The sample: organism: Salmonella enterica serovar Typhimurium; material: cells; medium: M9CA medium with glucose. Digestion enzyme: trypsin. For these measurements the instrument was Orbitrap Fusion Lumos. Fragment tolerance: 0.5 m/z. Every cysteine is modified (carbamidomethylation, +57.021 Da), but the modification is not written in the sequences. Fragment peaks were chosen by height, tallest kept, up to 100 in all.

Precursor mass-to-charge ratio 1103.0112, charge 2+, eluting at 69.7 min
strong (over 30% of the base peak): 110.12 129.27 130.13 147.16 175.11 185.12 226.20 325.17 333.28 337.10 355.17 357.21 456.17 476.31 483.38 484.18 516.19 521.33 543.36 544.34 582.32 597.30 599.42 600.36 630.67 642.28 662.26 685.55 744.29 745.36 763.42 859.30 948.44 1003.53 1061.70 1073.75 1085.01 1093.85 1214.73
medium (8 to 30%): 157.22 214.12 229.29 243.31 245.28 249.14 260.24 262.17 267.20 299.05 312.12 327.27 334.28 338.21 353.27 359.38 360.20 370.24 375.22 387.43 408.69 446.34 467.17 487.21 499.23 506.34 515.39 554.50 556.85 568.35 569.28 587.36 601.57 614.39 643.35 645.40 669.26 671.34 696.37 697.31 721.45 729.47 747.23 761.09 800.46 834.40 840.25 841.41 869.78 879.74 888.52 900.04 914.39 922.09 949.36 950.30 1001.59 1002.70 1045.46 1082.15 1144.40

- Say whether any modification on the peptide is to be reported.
  No modification to report.

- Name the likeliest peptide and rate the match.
  CGHELFDGEVINATGETLDK
Certainty: almost certain

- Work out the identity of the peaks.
  110.12 [imm H], 147.16 [y1], 262.17 [y2], 337.10 [b3-H2O], 355.17 [b3], 375.22 [y3], 456.17 [a4], 476.31 [y4], 484.18 [b4], 569.28 [a5], 587.36 [y5-H2O], 597.30 [b5], 645.40 [y12++ or y6-NH3], 662.26 [y6], 744.29 [b6], 763.42 [y7], 834.40 [y8], 859.30 [b7], 948.44 [y9], 949.36 [y9 isotope], 1045.46 [b9], 1061.70 [y10], 1093.85 [precursor-H2O++], 1144.40 [b10]

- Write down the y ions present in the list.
  y1, y2, y3, y4, y6, y7, y8, y9 and y10.